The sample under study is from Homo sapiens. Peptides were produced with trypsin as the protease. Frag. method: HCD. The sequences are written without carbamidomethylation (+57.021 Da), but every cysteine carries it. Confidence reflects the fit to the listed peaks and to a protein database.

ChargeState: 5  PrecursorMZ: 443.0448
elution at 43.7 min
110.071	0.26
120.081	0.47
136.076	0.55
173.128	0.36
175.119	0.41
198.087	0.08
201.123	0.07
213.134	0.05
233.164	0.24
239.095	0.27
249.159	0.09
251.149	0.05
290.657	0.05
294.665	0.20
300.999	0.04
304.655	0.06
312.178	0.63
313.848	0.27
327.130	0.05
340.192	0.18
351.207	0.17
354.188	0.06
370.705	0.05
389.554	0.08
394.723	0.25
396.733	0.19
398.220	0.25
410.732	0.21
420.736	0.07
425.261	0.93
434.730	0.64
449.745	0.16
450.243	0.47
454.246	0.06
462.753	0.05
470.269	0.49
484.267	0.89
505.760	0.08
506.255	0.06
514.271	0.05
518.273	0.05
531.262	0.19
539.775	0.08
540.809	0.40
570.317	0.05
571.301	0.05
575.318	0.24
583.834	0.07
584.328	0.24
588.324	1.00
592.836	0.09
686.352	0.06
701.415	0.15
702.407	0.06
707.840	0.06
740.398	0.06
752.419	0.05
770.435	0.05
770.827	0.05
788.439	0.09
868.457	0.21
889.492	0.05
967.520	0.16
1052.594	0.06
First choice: FLHWRQVLSQQSLYLHR (0.99)
PTMs: none; Theoretical neutral mass: 2210.1861 Da; Share of listed intensity explained: 75%; Measured neutral mass: 2210.188 Da; Order not fixed by the main ion series: F1-H3, W4-R5
Assignments: y1 (175.12), y2 (312.18), y3 (425.26), y3^2 (213.13), y4 (588.32), y4^2 (294.67), y5 (701.42), y5^2 (351.21), y6 (788.44), y6^2 (394.72), b3 (398.22), b5 (740.40), b5^2 (370.71), b6 (868.46), b6^2 (434.73), b7 (967.52), b7^2 (484.27), b8^2 (540.81), b9^2 (584.33), y4-18 (570.32), y4-17 (571.30), y6-18 (770.44), y7-18^2 (449.75), y7-17^2 (450.24), y8-17^2 (514.27), b9-18^2 (575.32), a2 (233.16), internal-LS-28 (173.13), internal-LS (201.12), internal-LH (251.15), immonium H (110.07), immonium F (120.08), immonium Y (136.08)